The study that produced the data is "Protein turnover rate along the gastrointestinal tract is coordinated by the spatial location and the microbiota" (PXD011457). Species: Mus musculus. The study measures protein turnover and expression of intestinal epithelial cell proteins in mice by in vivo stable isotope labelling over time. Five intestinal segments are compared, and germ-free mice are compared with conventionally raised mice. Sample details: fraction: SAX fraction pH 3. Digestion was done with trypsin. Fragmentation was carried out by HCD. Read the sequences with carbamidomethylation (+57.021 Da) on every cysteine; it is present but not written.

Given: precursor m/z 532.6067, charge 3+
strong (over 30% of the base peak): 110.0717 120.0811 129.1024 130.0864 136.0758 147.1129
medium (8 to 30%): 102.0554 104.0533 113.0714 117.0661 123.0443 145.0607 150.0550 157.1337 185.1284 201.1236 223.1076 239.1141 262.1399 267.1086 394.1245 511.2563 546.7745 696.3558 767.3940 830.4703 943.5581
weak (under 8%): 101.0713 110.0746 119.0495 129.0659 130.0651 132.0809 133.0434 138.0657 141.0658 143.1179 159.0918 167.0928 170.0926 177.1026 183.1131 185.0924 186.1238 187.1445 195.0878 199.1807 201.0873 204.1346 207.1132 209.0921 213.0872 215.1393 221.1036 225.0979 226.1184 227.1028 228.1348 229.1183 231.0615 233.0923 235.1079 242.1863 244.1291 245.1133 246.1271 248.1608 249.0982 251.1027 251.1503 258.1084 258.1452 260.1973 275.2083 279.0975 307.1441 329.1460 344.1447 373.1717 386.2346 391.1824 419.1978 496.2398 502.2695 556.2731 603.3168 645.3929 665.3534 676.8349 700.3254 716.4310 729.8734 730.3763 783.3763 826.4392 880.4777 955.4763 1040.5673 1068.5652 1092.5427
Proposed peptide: HEGLERDLAALEDK
Match confidence: 0.99
Modifications: none; Calculated monoisotopic mass: 1594.7951 Da; Precursor mass error: +2.0 ppm; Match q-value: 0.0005; Source protein: Spectrin alpha chain, non-erythrocytic 1 (Sptan1, P16546); Measured neutral mass: 1594.798 Da; Stretches of unproven order: G3-D7, L8-A9
Matched peaks: 147.1129 [y1]; 262.1399 [y2]; 391.1824 [y3]; 665.3534 [y12++]; 729.8734 [y13++]; 267.1086 [b2]; 419.1978 [b7++]; 511.2563 [b9++]; 1092.5427 [b10]; 546.7745 [b10++]; 603.3168 [b11++]; 129.1024 [y1-H2O]; 130.0864 [y1-NH3]; 244.1291 [y2-H2O]; 245.1133 [y2-NH3]; 373.1717 [y3-H2O]; 249.0982 [b2-H2O]; 239.1141 [a2]; 102.0554 [immonium E]; 110.0717 [immonium H]; 730.3763 [y13++ 13C]
Likely also present: LALASLGYEK (2+), giving 185.1284 [b2]; 496.2398 [y4]; 696.3558 [y6]; 767.3940 [y7]; 880.4777 [y8]